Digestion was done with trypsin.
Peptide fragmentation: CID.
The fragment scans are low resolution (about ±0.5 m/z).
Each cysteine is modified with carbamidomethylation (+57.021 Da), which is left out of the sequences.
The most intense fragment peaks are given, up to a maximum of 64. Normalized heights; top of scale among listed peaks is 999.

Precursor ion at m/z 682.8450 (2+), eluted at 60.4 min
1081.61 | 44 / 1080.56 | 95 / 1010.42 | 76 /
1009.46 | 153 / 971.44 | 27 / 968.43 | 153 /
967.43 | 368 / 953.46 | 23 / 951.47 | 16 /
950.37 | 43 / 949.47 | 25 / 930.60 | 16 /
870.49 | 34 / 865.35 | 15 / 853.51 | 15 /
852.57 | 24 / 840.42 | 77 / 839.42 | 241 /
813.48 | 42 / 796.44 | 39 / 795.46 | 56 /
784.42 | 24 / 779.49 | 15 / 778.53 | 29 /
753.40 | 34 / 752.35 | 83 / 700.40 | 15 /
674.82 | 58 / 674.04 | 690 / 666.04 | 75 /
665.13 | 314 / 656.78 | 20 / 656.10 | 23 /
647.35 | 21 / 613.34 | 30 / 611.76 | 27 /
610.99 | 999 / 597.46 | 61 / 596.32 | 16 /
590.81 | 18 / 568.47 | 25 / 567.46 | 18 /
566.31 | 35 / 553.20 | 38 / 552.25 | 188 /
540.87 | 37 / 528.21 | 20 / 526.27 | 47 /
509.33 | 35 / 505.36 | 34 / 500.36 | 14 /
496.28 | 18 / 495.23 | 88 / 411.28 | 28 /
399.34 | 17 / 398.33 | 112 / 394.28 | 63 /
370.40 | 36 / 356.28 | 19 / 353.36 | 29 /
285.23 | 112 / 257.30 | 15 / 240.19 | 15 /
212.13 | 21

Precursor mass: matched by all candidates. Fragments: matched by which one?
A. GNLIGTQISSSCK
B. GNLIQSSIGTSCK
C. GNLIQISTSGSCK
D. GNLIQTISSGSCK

Best fit: B
Ion types: b and y; matched: 9 for A, 18 for B, 10 for C and 10 for D.

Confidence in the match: 0.99
Fragment ions:
p-H2O++: 674.04
y9: 967.43
y6: 665.13
y8: 839.42
y5: 552.25
y9 iso1: 968.43
b3: 285.23
b4: 398.33
y10: 1080.56
y4: 495.23
y7: 752.35
y8 iso1: 840.42
y6 iso1: 666.04
y3: 394.28
y11++: 597.46
b8-H2O: 795.46
b5: 526.27
y10 iso1: 1081.61
y9-NH3: 950.37
b8: 813.48
y5 iso1: 553.20
y10++: 540.87
a4: 370.40
b5-NH3: 509.33
b9: 870.49
y7 iso1: 753.40
b6: 613.34
b10: 971.44
y9-H2O: 949.47
b9-H2O: 852.57
b10-H2O: 953.46
y6-H2O: 647.35
y4 iso1: 496.28
b4 iso1: 399.34
y9-NH3 iso1: 951.47
b6-NH3: 596.32
b7: 700.40